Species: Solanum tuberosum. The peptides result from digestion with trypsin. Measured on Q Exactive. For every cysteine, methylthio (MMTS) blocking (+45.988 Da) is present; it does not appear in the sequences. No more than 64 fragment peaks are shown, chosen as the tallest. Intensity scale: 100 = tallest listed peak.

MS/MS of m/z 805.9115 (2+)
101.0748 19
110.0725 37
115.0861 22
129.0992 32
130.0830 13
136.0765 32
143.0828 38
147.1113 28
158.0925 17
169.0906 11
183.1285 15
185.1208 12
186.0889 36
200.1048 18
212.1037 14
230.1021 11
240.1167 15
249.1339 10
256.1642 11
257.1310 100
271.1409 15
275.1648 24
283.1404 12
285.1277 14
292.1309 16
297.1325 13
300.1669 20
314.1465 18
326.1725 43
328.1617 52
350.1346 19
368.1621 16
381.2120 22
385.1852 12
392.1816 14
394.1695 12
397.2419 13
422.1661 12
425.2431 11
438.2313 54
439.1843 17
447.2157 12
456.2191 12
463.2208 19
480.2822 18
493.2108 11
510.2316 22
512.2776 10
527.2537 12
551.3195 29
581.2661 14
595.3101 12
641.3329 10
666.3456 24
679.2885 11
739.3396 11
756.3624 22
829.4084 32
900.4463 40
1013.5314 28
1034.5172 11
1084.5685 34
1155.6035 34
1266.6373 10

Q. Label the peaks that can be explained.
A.
147.1113: y1
438.2313: y3
551.3195: y4
666.3456: y5
829.4084: y6
900.4463: y7
1013.5314: y8
1084.5685: y9
1155.6035: y10
143.0828: b2
328.1617: b4
456.2191: b5
527.2537: b6
1266.6373: y11-NH3
510.2316: b6-NH3
581.2661: b7-NH3
115.0861: a2
300.1669: a4
256.1642: int. AAL
271.1409: int. AQA
314.1465: int. NAQ
350.1346: int. AYD
385.1852: int. ANAQ
392.1816: int. YDL
463.2208: int. LAYD
136.0765: imm(Y)

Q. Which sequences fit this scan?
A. AANAQAALAYDLYQK
Confidence: firm